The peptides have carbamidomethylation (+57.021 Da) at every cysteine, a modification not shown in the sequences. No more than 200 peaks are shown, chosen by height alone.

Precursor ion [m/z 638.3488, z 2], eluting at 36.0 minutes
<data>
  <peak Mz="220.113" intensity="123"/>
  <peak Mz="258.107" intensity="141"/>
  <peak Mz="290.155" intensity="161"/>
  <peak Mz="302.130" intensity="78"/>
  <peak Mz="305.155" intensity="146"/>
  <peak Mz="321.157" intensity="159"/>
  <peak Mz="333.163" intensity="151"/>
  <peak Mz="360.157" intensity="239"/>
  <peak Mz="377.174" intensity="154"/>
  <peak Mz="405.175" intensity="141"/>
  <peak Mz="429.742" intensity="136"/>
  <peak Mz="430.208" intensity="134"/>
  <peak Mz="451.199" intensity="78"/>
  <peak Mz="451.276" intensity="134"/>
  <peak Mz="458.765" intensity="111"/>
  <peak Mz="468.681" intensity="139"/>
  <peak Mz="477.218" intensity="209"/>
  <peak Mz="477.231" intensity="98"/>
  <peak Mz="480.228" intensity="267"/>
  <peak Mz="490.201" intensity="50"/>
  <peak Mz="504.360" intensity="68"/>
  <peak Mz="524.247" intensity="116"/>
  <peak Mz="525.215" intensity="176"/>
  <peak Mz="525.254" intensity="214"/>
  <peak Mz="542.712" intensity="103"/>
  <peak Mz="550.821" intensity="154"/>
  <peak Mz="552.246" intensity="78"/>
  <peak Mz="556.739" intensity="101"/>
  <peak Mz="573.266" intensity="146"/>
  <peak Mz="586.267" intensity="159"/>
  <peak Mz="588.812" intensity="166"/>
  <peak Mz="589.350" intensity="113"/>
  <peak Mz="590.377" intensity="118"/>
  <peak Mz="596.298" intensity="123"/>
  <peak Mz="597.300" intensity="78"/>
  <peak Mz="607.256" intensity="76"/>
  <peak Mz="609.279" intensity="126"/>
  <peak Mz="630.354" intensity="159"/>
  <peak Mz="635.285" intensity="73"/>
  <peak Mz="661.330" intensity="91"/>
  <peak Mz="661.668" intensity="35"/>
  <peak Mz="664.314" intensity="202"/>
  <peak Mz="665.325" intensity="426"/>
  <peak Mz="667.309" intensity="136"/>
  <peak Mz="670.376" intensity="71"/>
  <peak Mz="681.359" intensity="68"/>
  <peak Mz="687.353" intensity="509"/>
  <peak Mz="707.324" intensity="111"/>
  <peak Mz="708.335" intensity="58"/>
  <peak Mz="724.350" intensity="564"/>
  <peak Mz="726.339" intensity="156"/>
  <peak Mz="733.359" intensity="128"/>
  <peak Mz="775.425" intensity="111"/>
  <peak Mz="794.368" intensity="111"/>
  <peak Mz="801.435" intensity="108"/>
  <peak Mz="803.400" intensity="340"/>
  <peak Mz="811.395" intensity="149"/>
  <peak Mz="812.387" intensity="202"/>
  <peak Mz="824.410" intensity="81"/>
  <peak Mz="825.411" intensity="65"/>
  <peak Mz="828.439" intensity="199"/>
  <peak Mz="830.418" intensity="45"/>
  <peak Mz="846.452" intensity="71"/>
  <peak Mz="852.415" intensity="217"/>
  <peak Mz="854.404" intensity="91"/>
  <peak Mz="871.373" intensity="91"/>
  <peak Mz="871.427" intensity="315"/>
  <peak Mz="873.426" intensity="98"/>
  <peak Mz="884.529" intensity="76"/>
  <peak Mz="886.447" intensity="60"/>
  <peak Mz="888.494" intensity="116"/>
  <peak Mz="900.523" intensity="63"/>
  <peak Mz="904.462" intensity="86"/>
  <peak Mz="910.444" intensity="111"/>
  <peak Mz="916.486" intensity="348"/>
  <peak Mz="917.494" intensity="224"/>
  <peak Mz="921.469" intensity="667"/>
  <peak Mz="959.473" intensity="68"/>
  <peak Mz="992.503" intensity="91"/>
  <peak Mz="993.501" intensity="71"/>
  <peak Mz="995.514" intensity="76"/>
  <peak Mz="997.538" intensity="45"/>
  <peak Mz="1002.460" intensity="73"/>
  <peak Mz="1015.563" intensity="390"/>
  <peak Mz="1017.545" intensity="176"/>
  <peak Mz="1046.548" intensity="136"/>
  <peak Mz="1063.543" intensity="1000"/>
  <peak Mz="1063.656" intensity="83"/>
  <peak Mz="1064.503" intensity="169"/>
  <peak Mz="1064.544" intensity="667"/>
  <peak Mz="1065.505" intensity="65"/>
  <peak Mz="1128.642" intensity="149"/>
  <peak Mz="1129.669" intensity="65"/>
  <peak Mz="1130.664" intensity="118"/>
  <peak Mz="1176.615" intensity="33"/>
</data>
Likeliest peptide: VIAAPHPLTDLE 0.99
Mods: none | Molecular formula: C58H94N14O18 | Monoisotopic mass: 1274.6871 Da | Bonds covered: 10 of 11 | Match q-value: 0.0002 | Protein: Uncharacterized protein (CCNA_00887, A0A0H3C818) | Protein positions: 111-122 | Species: Caulobacter vibrioides | Cleavage: one end was not made by the enzyme | Order taken from the database: P7-L8
Identified fragments: 477.218 y4, 687.353 y6, 824.410 y7, 921.469 y8, 992.503 y9, 1063.543 y10, 1176.615 y11, 588.812 y11++, 589.350 b6, 900.523 b9, 1015.563 b10, 1128.642 b11, 997.538 b10-H2O, 661.330 PHPLTD internal, 825.411 y7 isotope, 993.501 y9 isotope, 1064.544 y10 isotope

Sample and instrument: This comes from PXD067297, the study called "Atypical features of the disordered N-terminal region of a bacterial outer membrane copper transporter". Species sampled: Caulobacter vibrioides NA1000. The sample: strain: NA1000; medium: PYE. The enzyme used for digestion was trypsin. Which instrument? timsTOF Pro.